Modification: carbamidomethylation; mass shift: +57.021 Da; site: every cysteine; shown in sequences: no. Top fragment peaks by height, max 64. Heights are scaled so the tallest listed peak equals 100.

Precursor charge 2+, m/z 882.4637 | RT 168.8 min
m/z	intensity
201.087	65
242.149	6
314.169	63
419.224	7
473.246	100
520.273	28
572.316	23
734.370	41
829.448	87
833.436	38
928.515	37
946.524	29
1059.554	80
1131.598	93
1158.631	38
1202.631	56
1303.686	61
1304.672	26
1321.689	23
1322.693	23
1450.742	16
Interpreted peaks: 1131.60 is y11+, 201.09 is b2+, 314.17 is b3+, 1303.69 is y13+, 1202.63 is y12+, 734.37 is y7+, 833.44 is y8+, 928.52 is y9-H2O+, 946.52 is y9+, 520.27 is y5+, 1450.74 is y14+, 419.22 is y4+, 242.15 is int(QL)
Proposed peptide: AELFTAGQLVDVTGQSK (prob. 99%)
PTMs: none; Theoretical neutral mass: 1762.9101 Da; Precursor error: +1.5 ppm; Intensity explained: 57%; Backbone bonds with an ion: 10 of 16; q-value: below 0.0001; Species: Pseudomonas putida; Residues whose order the peaks leave open: A1-E2, G7-Q8, D11-V12, G14-K17

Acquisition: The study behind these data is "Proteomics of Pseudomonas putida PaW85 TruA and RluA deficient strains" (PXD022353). Organism: Pseudomonas putida KT2440. Experimental condition: strain: PaW85 (KT2440 isogenic); material: whole cells; genotype: wild type; medium: M9 glucose + casamino acids; time: mid-log phase. Proteins were subjected to digestion with trypsin. The experiment used LTQ Orbitrap XL as its mass spectrometer.